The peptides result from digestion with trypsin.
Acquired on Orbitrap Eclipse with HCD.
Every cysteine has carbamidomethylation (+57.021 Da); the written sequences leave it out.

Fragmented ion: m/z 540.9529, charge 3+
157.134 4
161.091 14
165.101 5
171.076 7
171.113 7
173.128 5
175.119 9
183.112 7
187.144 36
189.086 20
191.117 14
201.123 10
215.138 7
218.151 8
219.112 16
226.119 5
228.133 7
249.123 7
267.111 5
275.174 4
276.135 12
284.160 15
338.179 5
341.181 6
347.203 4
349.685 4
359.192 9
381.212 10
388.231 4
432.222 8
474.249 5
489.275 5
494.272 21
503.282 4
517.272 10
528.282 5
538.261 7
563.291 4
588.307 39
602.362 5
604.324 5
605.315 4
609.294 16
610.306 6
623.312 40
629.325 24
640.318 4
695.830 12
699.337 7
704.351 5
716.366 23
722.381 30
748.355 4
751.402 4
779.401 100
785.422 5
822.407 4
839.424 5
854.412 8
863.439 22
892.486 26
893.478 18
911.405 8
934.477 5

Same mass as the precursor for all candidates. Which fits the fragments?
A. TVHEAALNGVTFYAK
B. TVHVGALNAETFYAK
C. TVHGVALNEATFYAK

A fits best.

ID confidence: very likely
Fragment matches: {"722.381": "b(7)", "629.325": "y(5)", "609.294": "b(6)", "201.123": "b(2)", "381.212": "y(3)", "218.151": "y(2)", "183.112": "b(2)-H2O", "538.261": "b(5)", "785.422": "y(7)", "528.282": "y(4)", "338.179": "b(3)", "173.128": "a(2)", "751.402": "y(14)-H2O^2"}
Probably co-isolated: FAFQAEVNR/2 at m/z 541.27, with y(1) 175.119, b(2) 219.112, y(3) 388.231, y(4) 517.272, y(5) 588.307, y(6) 716.366, y(7) 863.439, y(8) 934.477